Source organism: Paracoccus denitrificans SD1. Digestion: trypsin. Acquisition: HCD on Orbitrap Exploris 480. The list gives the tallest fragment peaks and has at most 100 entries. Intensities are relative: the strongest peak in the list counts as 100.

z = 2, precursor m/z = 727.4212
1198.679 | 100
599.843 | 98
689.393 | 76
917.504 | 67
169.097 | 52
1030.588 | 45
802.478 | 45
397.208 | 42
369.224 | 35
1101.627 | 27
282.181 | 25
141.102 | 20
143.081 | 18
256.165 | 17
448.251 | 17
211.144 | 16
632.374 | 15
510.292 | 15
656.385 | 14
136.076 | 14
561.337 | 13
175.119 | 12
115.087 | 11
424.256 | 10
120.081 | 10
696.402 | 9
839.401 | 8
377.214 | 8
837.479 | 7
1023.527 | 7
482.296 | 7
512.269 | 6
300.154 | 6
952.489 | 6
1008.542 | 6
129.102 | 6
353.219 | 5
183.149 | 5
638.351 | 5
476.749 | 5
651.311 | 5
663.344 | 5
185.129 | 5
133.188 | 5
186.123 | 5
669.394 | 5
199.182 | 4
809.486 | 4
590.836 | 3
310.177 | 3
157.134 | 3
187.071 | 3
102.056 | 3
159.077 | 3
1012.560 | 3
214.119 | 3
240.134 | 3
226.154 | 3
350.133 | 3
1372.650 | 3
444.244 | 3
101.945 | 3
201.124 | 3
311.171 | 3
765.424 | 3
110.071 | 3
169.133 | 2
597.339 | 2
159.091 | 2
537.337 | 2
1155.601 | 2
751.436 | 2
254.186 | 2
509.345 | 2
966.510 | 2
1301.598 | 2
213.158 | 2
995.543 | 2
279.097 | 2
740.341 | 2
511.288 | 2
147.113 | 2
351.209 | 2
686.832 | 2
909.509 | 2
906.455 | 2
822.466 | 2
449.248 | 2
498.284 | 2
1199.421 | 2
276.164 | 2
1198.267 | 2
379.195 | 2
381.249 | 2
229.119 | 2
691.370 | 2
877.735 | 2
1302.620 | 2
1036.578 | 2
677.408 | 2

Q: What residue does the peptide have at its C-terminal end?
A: The residue is arginine (R).

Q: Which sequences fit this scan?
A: AALPALDLGALATTR, 99%

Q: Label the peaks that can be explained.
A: y1 175.119, y2 276.164, y3 377.214, y4 448.251, y5 561.337, y6 632.374, y7 689.393, y8 802.478, y9 917.504, y10 1030.588, y11 1101.627, y12 1198.679, y12^2 599.843, y13^2 656.385, b2 143.081, b3 256.165, b4 353.219, b5 424.256, b6 537.337, b9 822.466, y12-H2O^2 590.836, a2 115.087, a6 509.345, internal-PA-CO 141.102, internal-AL-CO 157.134, internal-PA 169.097, internal-LP-CO 183.149, internal-AL 185.129, internal-LD-CO 201.124, internal-LP 211.144, internal-LD 229.119, internal-ALP 282.181, internal-ALD 300.154, internal-PALD 397.208, internal-PALDL 510.292

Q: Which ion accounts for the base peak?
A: For m/z 1198.679, the assignment is y12: the last 12 residues (PALDLGALATTR), charge 1+.

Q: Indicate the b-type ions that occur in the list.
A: b2, b3, b4, b5, b6 and b9.

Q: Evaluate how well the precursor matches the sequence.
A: The m/z calculates to 727.4223, so the error is -1.5 ppm.